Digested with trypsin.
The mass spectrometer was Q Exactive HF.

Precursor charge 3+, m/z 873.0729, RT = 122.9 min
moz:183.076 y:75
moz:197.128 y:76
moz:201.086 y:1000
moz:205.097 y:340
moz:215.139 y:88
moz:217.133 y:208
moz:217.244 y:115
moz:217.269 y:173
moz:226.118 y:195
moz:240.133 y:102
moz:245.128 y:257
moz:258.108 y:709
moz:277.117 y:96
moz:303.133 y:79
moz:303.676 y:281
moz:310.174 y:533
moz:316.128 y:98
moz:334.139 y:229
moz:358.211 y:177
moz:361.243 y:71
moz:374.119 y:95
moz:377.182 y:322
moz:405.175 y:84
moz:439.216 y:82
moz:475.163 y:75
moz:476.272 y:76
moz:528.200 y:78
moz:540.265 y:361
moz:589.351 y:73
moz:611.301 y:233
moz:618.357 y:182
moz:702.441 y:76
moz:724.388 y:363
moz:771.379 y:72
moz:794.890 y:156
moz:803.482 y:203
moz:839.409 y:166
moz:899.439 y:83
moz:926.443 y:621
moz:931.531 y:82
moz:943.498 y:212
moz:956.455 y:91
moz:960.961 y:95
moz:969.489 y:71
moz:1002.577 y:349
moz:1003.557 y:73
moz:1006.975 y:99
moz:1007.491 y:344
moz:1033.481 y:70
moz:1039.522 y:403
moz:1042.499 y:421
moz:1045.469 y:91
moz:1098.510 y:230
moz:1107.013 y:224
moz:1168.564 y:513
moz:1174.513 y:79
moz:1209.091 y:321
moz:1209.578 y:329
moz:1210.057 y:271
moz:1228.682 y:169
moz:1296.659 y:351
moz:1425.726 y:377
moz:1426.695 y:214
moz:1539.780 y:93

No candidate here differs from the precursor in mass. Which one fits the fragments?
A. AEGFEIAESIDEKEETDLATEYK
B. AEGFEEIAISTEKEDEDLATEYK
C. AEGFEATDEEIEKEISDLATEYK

C
Matched fragment ions of the b and y series: 11 for A, 11 for B and 17 for C.

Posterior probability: 99%
Ion assignments:
* 310.174 = y2
* 439.216 = y3
* 540.265 = y4
* 611.301 = y5
* 724.388 = y6
* 839.409 = y7
* 926.443 = y8
* 1039.522 = y9
* 1168.564 = y10
* 1296.659 = y11
* 956.455 = y16++
* 1006.975 = y17++
* 1042.499 = y18++
* 1107.013 = y19++
* 201.086 = b2
* 258.108 = b3
* 405.175 = b4
* 1033.481 = y18-H2O++
* 1098.510 = y19-NH3++
* 183.076 = b2-H2O
* 377.182 = a4
* 205.097 = internal GF
* 277.117 = internal FE
* 316.128 = internal EGF-H2O
* 334.139 = internal EGF
* 374.119 = internal DEE
* 475.163 = internal TDEE